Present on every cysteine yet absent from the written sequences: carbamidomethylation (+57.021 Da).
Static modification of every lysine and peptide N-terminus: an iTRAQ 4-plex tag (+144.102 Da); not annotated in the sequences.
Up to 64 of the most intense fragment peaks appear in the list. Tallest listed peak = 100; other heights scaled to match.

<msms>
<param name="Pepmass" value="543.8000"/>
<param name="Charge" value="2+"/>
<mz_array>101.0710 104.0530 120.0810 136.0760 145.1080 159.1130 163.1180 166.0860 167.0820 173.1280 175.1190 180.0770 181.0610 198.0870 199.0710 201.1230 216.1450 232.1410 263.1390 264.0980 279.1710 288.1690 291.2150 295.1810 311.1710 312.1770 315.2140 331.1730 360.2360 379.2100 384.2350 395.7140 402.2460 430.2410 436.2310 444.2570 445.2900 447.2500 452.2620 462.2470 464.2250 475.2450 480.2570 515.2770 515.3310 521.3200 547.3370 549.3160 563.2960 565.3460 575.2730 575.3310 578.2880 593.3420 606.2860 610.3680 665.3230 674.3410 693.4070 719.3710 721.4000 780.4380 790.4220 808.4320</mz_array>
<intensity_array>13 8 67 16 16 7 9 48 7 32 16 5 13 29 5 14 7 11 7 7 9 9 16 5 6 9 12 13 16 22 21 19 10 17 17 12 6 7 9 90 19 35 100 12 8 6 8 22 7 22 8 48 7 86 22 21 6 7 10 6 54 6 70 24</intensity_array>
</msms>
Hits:
1. SFTLQSLF	confident
Modified residues: only the fixed ones
Formula: C49[13C]3H79N10[15N]O14
Intensity explained: 59%
Bond coverage: 7 of 7
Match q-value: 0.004
Protein: Predicted gene, 61592 (Gm61592, A0ABA7IW14)
Position in protein: 604-611
Taxon: Mus musculus
Peptide ends: one end was not made by the enzyme
Stretches of unproven order: none
Peak identities:
Q immonium	101.0710
F immonium	120.0810
tag ion	145.1080
y1	166.0860
int(SL-28)	173.1280
int(SL)	201.1230
b1	232.1410
y2	279.1710
b2	379.2100
a3	452.2620
b3-18	462.2470
b3	480.2570
a4	565.3460
b4-18	575.3310
b4	593.3420
a5	693.4070
b5	721.4000
a6	780.4380
b6-18	790.4220
b6	808.4320

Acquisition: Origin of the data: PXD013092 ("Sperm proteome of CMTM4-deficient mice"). Source organism: Mus musculus. Recorded for this sample: material: sperm; itraq mix: Cmtm4 knockout and wild type. The sample was digested using trypsin. Data were collected on Q Exactive.